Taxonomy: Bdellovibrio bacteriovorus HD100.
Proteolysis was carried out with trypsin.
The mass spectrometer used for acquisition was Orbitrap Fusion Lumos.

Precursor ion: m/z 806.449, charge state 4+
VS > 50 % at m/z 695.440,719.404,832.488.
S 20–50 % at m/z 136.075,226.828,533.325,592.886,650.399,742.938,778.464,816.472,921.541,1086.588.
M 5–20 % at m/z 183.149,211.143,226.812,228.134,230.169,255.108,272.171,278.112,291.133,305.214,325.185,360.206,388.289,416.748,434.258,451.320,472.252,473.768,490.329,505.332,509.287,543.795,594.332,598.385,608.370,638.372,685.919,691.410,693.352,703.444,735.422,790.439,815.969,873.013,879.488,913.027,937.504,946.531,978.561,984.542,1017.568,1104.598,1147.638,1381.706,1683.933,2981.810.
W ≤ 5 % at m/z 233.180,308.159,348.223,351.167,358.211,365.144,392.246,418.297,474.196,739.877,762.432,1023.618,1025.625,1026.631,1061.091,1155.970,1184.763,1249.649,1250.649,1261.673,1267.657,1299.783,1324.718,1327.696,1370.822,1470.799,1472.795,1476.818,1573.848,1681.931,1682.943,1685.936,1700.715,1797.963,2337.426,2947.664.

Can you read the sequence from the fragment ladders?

The precursor is at m/z 806.449, its charge is 4+, and its neutral mass is 3221.767 Da.

The y ladder begins at 19.018 (water plus a proton) and is read from the C-terminus:
y1 451.320: +432.302 = K(+304.21)
y2 598.385: +147.065 = F
y3 695.440: +97.055 = P
y5 1184.763: +489.323 = a mass that would fit G + K(+304.21)
y6 1299.783: +115.020 = D
y7 1370.822: +71.039 = A
Gap from the last y ion to MH+: 1851.95 = an open gap

We read the b series from the N-terminus, starting from a proton (1.007):
b1 434.258: +433.251 = E with the terminal +304.21
b2 533.325: +99.067 = V
b3 719.404: +186.079 = W
b4 832.488: +113.084 = L/I
b5 946.531: +114.043 = N
b6 1017.568: +71.037 = A
b7 1104.598: +87.030 = S
b8 1267.657: +163.059 = Y
b9 1381.706: +114.049 = N

From b 1381.706, y 1370.822 and the neutral mass: 471.25 = an open gap

Combined: (tmtpro)-EVWLNASYN<471.25>AD<489.323>PFK(tmtpro). These steps give only the mass of each gap. L stands for leucine or isoleucine, which have the same mass.

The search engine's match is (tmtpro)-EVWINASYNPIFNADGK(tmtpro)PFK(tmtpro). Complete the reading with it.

471.25 = PIFN (calculated 471.248)
489.323 = GK(tmtpro) (calculated 489.324)
The peptide's calculated mass is 3221.770 Da.

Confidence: 99%
What each peak is:
ion	m/z
y1 +K(tmtpro)	451.32
y2 +F	598.39
y3 +P	695.44
y3++	348.22
y5 +GK(tmtpro)	1184.76
y5++	592.89
y6 +D	1299.78
y6++	650.40
y7 +A	1370.82
y7++	685.92
y8++ +N	742.94
y9++ +F	816.47
y10++ +I	873.01
y11++ +P	921.54
y12++ +N	978.56
b1 +(tmtpro)-E	434.26
b2 +V	533.33
b3 +W	719.40
b4 +I	832.49
b5 +N	946.53
b6 +A	1017.57
b7 +S	1104.60
b8 +Y	1267.66
b9 +N	1381.71
y11-NH3++	913.03
b7-H2O	1086.59
b8-H2O	1249.65
a2	505.33
a3	691.41
internal PI-CO	183.15
internal PI	211.14
internal IN	228.13
internal YN	278.11
internal NPI	325.19
internal PIF	358.21
internal SYN	365.14
internal NPIF	472.25
internal GK(tmtpro)	490.33
imm Y	136.08
intact tag	305.21
b8-H2O M+1	1250.65